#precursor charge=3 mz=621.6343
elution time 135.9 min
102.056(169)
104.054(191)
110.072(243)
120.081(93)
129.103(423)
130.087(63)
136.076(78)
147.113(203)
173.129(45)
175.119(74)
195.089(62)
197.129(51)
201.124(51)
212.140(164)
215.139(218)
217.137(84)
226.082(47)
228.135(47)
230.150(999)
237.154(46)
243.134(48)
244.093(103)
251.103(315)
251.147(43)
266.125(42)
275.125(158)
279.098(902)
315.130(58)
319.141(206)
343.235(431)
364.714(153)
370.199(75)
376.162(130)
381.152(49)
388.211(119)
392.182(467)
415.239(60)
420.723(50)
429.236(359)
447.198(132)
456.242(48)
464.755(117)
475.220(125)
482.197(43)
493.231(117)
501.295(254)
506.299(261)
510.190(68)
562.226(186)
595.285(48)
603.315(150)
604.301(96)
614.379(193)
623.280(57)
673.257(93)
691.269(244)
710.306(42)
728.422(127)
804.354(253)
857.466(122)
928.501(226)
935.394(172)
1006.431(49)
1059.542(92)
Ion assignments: y(2) = 319.14, y(3) = 376.16, y(4) = 447.20, y(5) = 562.23, y(6) = 691.27, y(7) = 804.35, y(8) = 935.39, y(9) = 1006.43, b(2) = 275.13, b(3) = 388.21, b(4) = 501.30, b(5) = 614.38, b(6) = 728.42, b(6)^2 = 364.71, b(7) = 857.47, b(7)^2 = 429.24, b(8) = 928.50, b(8)^2 = 464.76, b(9) = 1059.54, y(6)-18 = 673.26, b(3)-18 = 370.20, b(7)-17^2 = 420.72, b(8)-17^2 = 456.24, internal DAG = 244.09, internal AGH = 266.13, internal NEA = 315.13, internal DAGH = 381.15, E immonium = 102.06, M immonium = 104.05, H immonium = 110.07, Y immonium = 136.08
Interpretation: HHLIINEAMLEDAGHY
Certainty: 0.99
Elemental formula: C82H123N23O25S; Calculated monoisotopic mass: 1861.8781 Da; Explained intensity: 43%; Cleavages seen: 13 of 15; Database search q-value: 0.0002; Source protein: Myosin-binding protein C, cardiac-type (MYBPC3, Q14896); Protein positions: 510-525

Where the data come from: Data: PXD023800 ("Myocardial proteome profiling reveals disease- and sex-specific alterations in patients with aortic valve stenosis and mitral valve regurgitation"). Organism: Homo sapiens. Enzyme: trypsin. Fragmentation by HCD.